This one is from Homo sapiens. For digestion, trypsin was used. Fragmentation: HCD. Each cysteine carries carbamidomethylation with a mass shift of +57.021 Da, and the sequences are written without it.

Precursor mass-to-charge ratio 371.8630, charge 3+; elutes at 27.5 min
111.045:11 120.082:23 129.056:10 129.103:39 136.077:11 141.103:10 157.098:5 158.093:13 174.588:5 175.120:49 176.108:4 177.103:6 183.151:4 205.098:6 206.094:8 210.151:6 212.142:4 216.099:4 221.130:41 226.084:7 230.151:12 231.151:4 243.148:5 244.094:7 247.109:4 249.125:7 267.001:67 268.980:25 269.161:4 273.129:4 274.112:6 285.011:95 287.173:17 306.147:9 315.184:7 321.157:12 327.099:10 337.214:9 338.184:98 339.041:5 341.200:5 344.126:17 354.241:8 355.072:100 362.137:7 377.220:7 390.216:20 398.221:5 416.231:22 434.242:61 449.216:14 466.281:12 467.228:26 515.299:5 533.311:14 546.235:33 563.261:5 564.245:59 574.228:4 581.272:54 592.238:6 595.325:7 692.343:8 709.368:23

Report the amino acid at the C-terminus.
Residue: arginine (R).

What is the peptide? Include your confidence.
KTFGVNEYR (99%)

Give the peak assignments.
{"175.120": "y1", "338.184": "y2", "467.228": "y3", "581.272": "y4", "230.151": "b2", "377.220": "b3", "434.242": "b4", "533.311": "b5", "158.093": "y1-NH3", "321.157": "y2-NH3", "449.216": "y3-H2O", "563.261": "y4-H2O", "564.245": "y4-NH3", "212.142": "b2-H2O", "416.231": "b4-H2O", "515.299": "b5-H2O", "129.103": "GV-CO internal", "157.098": "GV internal", "177.103": "FG-CO internal", "205.098": "FG internal", "216.099": "NE-CO internal", "221.130": "TF-CO internal", "226.084": "NE-H2O internal", "244.094": "NE internal", "249.125": "TF internal", "306.147": "TFG internal", "120.082": "imm F", "136.077": "imm Y"}